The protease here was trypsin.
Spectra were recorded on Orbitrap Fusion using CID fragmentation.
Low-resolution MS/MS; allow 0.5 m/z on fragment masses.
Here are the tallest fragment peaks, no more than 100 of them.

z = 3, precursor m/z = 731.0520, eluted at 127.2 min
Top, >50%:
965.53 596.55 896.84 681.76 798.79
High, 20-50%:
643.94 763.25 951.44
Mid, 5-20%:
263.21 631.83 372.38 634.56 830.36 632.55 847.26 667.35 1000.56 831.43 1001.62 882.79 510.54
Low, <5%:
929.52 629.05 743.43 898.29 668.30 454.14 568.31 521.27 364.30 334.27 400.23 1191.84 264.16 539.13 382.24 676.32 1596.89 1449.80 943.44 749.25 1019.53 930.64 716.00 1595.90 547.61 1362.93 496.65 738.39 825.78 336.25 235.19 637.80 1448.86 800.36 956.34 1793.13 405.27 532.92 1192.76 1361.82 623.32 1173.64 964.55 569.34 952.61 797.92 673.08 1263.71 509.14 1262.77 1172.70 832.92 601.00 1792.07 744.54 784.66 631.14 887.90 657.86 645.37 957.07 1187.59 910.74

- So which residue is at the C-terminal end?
  F, that is, phenylalanine.

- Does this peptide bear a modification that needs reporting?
  Yes, as follows: a TMT 6/10/11-plex tag on the N-terminus.

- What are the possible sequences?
  [TMT6plex]-RELDYLGDAVYAPVHPF
Conf.: high, 99%
Close rivals: -

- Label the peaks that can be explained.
  y2 at 263.21 | y3 at 400.23 | y6 at 667.35 | y6²⁺ at 334.27 | y7 at 830.36 | y8 at 929.52 | y9 at 1000.56 | b4 at 743.43 | b4²⁺ at 372.38 | b6 at 1019.53 | b6²⁺ at 510.54 | b8 at 1191.84 | b8²⁺ at 596.55 | b9²⁺ at 631.83 | b10²⁺ at 681.76 | b11²⁺ at 763.25 | b12 at 1595.90 | b12²⁺ at 798.79 | b13²⁺ at 847.26 | b14²⁺ at 896.84 | y3-H2O at 382.24 | y12-H2O²⁺ at 634.56 | y13-H2O²⁺ at 716.00 | y6 isotope at 668.30 | b4 isotope at 744.54 | y7 isotope at 831.43 | y8 isotope at 930.64 | b8 isotope at 1192.76

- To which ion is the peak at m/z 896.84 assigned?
  Peak at m/z 896.84, assigned b14²⁺: the first 14 residues (RELDYLGDAVYAPV), charge 2+.

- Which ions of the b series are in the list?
  b4, b6, b8, b9, b10, b11, b12, b13 and b14.